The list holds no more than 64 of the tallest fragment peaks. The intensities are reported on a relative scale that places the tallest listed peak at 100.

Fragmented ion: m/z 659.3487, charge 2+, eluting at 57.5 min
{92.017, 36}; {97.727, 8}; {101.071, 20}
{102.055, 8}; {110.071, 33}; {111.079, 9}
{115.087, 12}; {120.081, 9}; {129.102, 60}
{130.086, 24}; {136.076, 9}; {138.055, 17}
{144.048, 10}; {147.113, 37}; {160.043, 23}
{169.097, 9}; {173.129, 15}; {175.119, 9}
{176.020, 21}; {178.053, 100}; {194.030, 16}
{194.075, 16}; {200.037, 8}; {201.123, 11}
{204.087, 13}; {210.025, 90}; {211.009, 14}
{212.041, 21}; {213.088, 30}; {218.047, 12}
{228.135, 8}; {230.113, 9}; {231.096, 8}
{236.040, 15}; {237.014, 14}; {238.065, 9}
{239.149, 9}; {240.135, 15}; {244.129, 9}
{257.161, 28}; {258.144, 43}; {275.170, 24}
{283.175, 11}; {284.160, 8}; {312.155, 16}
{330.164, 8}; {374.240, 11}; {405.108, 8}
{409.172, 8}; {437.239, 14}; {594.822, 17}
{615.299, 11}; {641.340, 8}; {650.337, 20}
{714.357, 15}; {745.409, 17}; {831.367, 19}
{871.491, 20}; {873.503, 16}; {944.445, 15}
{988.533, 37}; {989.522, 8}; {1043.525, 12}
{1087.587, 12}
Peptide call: [Acetyl]-STVDKEELVQK [firm, 99%]
Modifications: acetylation on the N-terminus
Precursor mass error: +0.4 ppm
Explained intensity: 40%
Backbone bonds with an ion: 9 of 10
From protein: 14-3-3 protein zeta (14-3-3zeta, P29310)
Neutral mass: 1316.683 Da
Assignments: 147.113 = y1+; 275.170 = y2+; 374.240 = y3+; 745.409 = y6+; 873.503 = y7+; 988.533 = y8+; 1087.587 = y9+; 594.822 = y10++; 231.096 = b2+; 330.164 = b3+; 831.367 = b7+; 944.445 = b8+; 1043.525 = b9+; 129.102 = y1-H2O+; 130.086 = y1-NH3+; 257.161 = y2-H2O+; 258.144 = y2-NH3+; 213.088 = b2-H2O+; 312.155 = b3-H2O+; 102.055 = a1+; 650.337 = prec-H2O++; 101.071 = Q immonium

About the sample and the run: Origin (species): Drosophila melanogaster. Recorded for this sample: material: whole adult flies; extract: anti-GFP immunoprecipitate. Digestion protease: trypsin. Instrument = Q Exactive.